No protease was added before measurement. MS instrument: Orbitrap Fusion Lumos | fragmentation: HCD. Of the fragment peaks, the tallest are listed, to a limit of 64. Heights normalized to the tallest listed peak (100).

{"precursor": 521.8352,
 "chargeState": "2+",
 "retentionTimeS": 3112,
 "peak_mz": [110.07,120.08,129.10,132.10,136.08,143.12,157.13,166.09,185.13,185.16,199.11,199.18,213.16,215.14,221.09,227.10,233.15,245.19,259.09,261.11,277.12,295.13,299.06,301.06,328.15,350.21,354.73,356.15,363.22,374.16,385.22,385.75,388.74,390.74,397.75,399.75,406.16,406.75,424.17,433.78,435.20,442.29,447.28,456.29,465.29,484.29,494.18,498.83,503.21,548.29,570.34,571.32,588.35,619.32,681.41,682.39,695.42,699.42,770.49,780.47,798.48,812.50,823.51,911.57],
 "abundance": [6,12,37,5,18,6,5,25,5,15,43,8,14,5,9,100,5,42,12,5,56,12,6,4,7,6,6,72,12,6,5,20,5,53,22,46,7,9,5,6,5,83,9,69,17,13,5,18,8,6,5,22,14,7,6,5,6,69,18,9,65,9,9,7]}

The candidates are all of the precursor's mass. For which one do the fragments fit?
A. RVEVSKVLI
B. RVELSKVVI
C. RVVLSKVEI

Answer: A
Matched b and y ions stand at 11 for A, 6 for B and 3 for C.

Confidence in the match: 99%
Explained peaks: [(132.10, "y1"), (245.19, "y2"), (350.21, "b6++"), (385.22, "b3"), (390.74, "b7-H2O++"), (399.75, "b7++"), (447.28, "b8-H2O++"), (456.29, "b8++"), (484.29, "b4"), (571.32, "b5"), (681.41, "b6-H2O"), (682.39, "b6-NH3"), (699.42, "b6"), (770.49, "a7"), (780.47, "b7-H2O"), (798.48, "b7"), (911.57, "b8")]